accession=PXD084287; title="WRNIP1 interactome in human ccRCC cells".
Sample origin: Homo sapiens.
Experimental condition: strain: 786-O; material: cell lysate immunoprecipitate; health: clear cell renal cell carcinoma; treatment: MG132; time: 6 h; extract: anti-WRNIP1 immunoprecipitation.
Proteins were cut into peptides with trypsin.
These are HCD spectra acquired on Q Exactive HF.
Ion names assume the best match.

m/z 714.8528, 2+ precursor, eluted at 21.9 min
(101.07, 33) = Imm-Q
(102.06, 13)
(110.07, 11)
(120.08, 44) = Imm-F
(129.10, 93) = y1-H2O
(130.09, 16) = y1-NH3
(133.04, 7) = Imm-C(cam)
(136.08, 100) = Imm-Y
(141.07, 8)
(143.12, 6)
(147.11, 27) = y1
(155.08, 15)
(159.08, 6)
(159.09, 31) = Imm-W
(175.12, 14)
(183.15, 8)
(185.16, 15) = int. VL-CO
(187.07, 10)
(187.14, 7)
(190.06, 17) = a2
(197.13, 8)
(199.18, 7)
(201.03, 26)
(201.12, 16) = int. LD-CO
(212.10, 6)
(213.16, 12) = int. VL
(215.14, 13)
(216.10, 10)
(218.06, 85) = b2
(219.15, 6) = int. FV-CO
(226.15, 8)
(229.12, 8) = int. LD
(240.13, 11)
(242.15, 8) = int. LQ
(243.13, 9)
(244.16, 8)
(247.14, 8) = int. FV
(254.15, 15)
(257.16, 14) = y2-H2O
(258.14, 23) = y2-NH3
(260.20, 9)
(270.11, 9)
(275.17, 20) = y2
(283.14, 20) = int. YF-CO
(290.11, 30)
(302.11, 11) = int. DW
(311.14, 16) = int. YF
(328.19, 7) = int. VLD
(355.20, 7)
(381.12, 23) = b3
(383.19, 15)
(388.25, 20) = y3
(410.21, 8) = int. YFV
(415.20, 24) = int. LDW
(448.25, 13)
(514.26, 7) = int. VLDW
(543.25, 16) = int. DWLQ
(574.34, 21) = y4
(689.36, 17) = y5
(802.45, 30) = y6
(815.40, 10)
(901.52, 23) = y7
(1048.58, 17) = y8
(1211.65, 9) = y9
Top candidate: GC(+57.02)YFVLDWLQK
Posterior probability: 99%
Mass error: +0.2 ppm; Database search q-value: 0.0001; Protein match: Ribosomal biogenesis protein LAS1L (LAS1L, Q9Y4W2); Precursor neutral mass: 1427.691 Da; Order not shown by the fragments: G1-C2